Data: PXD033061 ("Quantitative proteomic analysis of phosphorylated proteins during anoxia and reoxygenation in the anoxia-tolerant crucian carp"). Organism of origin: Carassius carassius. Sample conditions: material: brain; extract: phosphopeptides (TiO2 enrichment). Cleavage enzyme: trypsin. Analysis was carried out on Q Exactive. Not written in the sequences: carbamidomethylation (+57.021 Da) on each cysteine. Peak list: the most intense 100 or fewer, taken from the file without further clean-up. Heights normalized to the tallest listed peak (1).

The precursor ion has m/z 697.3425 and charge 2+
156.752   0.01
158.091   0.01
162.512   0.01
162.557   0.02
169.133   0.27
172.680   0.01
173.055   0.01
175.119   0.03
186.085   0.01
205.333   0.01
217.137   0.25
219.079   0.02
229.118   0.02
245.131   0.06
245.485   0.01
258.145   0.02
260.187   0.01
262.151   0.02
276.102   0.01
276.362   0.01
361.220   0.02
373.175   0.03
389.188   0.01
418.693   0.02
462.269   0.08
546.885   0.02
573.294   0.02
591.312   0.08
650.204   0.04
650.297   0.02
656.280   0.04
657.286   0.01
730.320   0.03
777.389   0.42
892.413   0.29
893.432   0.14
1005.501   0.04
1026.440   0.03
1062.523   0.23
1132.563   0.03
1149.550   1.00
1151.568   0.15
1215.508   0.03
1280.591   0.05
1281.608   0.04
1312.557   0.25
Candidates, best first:
1. LMSGLDWETVSR (confident, 99%)
Modifications: none; Molecular formula: C60H96N16O20S; Theoretical neutral mass: 1392.6708 Da; Mass error: -0.2 ppm; Share of listed intensity explained: 69%; Neutral mass: 1392.670 Da; Stretches of unproven order: none
Ion assignments:
ion	m/z
y1-NH3	158.09
y1	175.12
a2	217.14
MS internal	219.08
LD internal	229.12
b2	245.13
SGL internal	258.15
y2	262.15
MSG internal	276.10
y3	361.22
SGLD internal	373.18
b4	389.19
y4	462.27
y5-H2O	573.29
y5	591.31
y6	777.39
y7	892.41
y8	1005.50
y9	1062.52
y10	1149.55
y11	1280.59